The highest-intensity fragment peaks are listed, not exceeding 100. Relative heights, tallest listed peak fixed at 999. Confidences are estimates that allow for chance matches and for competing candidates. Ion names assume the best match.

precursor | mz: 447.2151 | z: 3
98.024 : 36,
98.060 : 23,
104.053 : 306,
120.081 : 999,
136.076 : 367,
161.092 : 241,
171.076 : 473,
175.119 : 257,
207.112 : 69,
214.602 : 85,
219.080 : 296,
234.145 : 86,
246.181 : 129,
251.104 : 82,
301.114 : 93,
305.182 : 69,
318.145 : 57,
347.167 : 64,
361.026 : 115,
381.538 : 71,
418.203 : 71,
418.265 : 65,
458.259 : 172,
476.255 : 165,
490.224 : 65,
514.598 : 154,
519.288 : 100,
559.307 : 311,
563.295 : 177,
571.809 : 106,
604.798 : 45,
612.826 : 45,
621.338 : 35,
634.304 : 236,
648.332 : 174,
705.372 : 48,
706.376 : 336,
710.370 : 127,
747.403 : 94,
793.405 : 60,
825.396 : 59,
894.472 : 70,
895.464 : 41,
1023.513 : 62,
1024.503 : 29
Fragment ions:
* 120.081 = F immonium
* 104.053 = M immonium
* 175.119 = y(1)
* 648.332 = y(5)
* 519.288 = y(4)
* 747.403 = y(6)
* 894.472 = y(7)
* 1023.513 = y(8)
* 604.798 = y(10)(2+)
Rank 1: MGQEFVESKER
Reliability: 99%
PTMs: none
Formula: C56H90N16O20S
Calculated mass: 1338.6238 Da
Error: -0.2 ppm
Matched intensity: 31%
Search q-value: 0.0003
Protein: Actin-binding protein WASF2 (Wasf2, Q8BH43)
Position in protein: 208-218
Taxon: Mus musculus
Order not fixed by the main ion series: G2-Q3, S8-E10

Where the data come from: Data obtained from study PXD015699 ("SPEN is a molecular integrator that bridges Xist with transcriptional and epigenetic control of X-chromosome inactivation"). Origin (species): Mus musculus. The sample: material: nuclear extract; extract: GFP-trap immunoprecipitate. For digestion, trypsin was used. Instrument: Q Exactive HF-X; fragmentation: HCD.